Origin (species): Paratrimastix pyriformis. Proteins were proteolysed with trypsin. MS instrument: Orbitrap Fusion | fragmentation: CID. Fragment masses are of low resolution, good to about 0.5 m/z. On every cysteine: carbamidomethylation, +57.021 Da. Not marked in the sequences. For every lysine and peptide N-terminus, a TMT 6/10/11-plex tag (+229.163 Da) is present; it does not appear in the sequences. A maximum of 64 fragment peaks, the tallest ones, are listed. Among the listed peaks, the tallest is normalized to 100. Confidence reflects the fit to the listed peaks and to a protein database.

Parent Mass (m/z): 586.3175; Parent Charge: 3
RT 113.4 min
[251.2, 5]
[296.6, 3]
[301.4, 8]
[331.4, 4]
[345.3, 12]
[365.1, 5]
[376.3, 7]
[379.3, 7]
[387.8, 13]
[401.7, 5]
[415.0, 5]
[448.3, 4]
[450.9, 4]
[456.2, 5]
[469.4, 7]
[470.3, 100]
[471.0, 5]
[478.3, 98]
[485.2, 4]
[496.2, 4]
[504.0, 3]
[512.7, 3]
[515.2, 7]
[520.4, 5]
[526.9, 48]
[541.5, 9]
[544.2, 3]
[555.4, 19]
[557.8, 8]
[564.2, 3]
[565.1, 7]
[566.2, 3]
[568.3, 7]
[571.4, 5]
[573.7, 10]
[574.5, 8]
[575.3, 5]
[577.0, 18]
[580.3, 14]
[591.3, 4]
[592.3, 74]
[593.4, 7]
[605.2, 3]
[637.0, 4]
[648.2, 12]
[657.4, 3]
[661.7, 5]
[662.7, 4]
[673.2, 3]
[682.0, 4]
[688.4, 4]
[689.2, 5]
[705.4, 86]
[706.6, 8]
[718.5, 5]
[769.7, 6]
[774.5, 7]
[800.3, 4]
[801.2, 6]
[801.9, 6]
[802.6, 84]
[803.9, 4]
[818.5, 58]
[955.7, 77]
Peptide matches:
  TFNPIHLGYYFR, 99%
Modified residues: only the fixed ones; Chemical formula: C83[13C]4H122N19[15N]O19; Theoretical neutral mass: 1755.9300 Da; Precursor error: +0.4 ppm; Explained intensity: 72%; Source protein: Deoxyribonuclease II family protein (PAPYR_2179, A0ABQ8UXV4)
Fragment matches:
470.3 → b6++
478.3 → b2 or y7++
705.4 → y5
802.6 → b5
955.7 → y7
592.3 → b3
818.5 → y6
526.9 → b7++
555.4 → b8++
648.2 → y4
345.3 → b4++
706.6 → y5 isotope
593.4 → b3 isotope
718.5 → b10++
331.4 → b1
637.0 → b9++
485.2 → y3